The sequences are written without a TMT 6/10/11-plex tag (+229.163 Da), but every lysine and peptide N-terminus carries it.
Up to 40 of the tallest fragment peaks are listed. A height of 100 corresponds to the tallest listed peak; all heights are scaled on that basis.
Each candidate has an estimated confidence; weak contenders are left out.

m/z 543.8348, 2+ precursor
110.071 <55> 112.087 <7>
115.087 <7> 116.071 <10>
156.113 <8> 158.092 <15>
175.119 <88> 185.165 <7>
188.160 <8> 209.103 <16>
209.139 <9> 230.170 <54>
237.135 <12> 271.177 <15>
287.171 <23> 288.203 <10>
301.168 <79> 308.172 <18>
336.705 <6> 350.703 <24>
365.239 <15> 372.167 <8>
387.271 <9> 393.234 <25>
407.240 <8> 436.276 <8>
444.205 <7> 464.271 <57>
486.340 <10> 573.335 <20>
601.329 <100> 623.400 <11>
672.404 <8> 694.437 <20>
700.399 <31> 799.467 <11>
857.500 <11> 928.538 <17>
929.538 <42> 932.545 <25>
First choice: YAHVVLR
Match confidence: confident
Mods: only the fixed ones; Formula: C48[13C]4H84N13[15N]O11; Calculated monoisotopic mass: 1085.6549 Da; Precursor error: +0.2 ppm; Share of listed intensity explained: 72%; Bonds covered: 6 of 6; Source protein: Small ribosomal subunit protein uS13 (RPS18, P62269); Location: 40-46; Organism: Homo sapiens; Order taken from the database: none
Annotated peaks:
110.071 <55>[imm. H] 112.087 <7>[imm. R-NH3]
115.087 <7>[?] 116.071 <10>[?]
156.113 <8>[?] 158.092 <15>[y1-NH3+]
175.119 <88>[y1+] 185.165 <7>[?]
188.160 <8>[?] 209.103 <16>[int. AH]
209.139 <9>[int. HV-CO] 230.170 <54>[intact tag]
237.135 <12>[int. HV] 271.177 <15>[y2-NH3+]
287.171 <23>[?] 288.203 <10>[y2+]
301.168 <79>[?] 308.172 <18>[int. AHV]
336.705 <6>[?] 350.703 <24>[b4++]
365.239 <15>[a1+] 372.167 <8>[?]
387.271 <9>[y3+] 393.234 <25>[b1+]
407.240 <8>[int. AHVV] 436.276 <8>[a2+]
444.205 <7>[?] 464.271 <57>[b2+]
486.340 <10>[y4+] 573.335 <20>[a3+]
601.329 <100>[b3+] 623.400 <11>[y5+]
672.404 <8>[a4+] 694.437 <20>[y6+]
700.399 <31>[b4+] 799.467 <11>[b5+]
857.500 <11>[?] 928.538 <17>[?]
929.538 <42>[?] 932.545 <25>[?]

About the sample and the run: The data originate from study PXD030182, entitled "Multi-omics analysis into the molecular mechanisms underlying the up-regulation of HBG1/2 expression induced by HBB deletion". The biological source of the sample is Homo sapiens. Recorded for this sample: strain: HUDEP2; material: cells; mixed conditions: wild type and HBB knockout. The protease here was trypsin. MS2 spectra: HCD, acquired on LTQ Orbitrap.